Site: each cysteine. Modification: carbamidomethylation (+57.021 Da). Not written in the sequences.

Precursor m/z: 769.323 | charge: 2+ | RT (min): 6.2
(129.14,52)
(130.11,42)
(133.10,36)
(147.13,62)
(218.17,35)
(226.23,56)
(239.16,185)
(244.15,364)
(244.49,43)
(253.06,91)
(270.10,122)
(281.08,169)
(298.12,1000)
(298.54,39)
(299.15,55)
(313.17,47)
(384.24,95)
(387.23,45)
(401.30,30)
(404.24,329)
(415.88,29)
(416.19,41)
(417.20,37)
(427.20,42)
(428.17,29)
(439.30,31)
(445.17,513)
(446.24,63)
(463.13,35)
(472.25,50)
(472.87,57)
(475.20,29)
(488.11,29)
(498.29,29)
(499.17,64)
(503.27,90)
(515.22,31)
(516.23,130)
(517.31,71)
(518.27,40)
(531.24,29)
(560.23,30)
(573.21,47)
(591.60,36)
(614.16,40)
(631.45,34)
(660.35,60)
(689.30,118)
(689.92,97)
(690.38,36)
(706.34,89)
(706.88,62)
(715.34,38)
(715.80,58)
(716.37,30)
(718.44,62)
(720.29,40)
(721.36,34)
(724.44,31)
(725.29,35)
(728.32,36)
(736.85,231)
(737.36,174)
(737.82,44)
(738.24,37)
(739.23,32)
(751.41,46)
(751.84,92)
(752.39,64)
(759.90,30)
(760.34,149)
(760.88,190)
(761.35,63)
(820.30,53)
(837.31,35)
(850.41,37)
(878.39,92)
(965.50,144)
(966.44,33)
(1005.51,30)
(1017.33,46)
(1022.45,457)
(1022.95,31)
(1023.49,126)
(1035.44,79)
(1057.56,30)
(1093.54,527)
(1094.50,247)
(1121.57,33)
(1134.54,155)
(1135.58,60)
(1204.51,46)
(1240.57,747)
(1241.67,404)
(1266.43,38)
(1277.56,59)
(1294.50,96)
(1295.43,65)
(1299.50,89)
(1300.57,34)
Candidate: CHFAGSCSQVCPK
Est. probability: 99%
Theoretical neutral mass: 1536.6272 Da; Explained intensity: 67%; Source protein: succinate dehydrogenase (Nmar_0261, A9A329); Residues whose order the peaks leave open: none
Peak assignments:
y1-H2O 129.14
a1 133.10
y1 147.13
y2-H2O 226.23
y2 244.15
a2 270.10
b2-NH3 281.08
b2 298.12
y3-NH3 387.23
y3 404.24
b3-H2O 427.20
b3 445.17
b3 isotope 446.24
b4-H2O 498.29
y4 503.27
b4 516.23
b5 573.21
y5 631.45
b6 660.35
y12^2 689.30
y6 718.44
p-H2O^2 760.34
b7 820.30
y7 878.39
y8 965.50
y8 isotope 966.44
y9-NH3 1005.51
b9-H2O 1017.33
y9 1022.45
b9 1035.44
y10 1093.54
y10 isotope 1094.50
b10 1134.54
b10 isotope 1135.58
y11 1240.57
y11 isotope 1241.67
b11-NH3 1277.56
b11 1294.50
b11 isotope 1295.43

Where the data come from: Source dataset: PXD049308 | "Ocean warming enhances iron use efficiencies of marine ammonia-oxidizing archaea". Species of origin: Nitrosopumilus maritimus SCM1. The sample: strain: SCM1; material: whole cells; medium: trace metal clean medium with 1 mM ammonia. Peptides were produced with trypsin as the protease. MS instrument: Orbitrap Fusion. MS2 resolution: low (0.5 m/z tolerance).